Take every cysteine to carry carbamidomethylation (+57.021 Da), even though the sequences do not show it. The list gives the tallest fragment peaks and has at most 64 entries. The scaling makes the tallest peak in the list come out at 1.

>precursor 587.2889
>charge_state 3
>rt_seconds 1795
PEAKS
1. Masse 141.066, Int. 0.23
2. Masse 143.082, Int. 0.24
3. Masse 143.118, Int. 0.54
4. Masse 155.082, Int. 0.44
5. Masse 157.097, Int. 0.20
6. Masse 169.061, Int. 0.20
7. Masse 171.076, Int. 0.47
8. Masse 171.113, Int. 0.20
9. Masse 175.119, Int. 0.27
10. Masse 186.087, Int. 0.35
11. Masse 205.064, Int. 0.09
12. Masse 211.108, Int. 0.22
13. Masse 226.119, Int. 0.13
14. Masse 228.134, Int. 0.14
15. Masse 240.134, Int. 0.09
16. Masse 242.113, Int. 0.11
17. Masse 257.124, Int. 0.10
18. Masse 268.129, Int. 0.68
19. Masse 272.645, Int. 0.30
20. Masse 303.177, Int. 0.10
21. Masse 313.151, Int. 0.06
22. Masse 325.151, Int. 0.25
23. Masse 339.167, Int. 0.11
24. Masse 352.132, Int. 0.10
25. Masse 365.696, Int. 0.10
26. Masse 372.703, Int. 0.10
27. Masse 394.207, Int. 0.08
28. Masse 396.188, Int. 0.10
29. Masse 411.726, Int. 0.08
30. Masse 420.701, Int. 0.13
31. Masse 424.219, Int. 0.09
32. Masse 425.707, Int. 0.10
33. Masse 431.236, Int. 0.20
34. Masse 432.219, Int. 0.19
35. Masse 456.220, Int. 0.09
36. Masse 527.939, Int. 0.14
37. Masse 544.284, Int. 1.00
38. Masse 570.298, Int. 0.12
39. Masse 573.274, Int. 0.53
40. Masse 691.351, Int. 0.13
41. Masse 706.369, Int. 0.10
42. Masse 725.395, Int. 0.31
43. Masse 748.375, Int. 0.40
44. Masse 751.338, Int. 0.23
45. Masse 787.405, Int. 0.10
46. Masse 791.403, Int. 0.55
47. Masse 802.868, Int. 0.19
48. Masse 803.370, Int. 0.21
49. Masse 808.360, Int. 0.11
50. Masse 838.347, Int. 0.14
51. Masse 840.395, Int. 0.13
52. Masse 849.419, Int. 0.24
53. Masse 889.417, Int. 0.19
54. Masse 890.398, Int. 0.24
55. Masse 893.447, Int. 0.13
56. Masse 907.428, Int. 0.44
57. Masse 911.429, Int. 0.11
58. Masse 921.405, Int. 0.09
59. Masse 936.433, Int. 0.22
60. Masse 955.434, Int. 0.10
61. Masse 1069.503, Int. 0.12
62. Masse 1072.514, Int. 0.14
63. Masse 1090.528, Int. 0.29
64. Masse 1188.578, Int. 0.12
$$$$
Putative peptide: unassigned
Measured neutral mass: 1758.845 Da

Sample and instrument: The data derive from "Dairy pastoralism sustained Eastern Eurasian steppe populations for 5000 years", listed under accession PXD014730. Organism: Homo sapiens. Dental calculus demineralized, proteins extracted with a modified SP3 protocol, digested and analysed by LC-MS/MS on a Thermo Q Exactive. Experimental condition: material: dental calculus; extract: demineralized, SP3 protein extraction. Digestion protease: trypsin. Run on Q Exactive.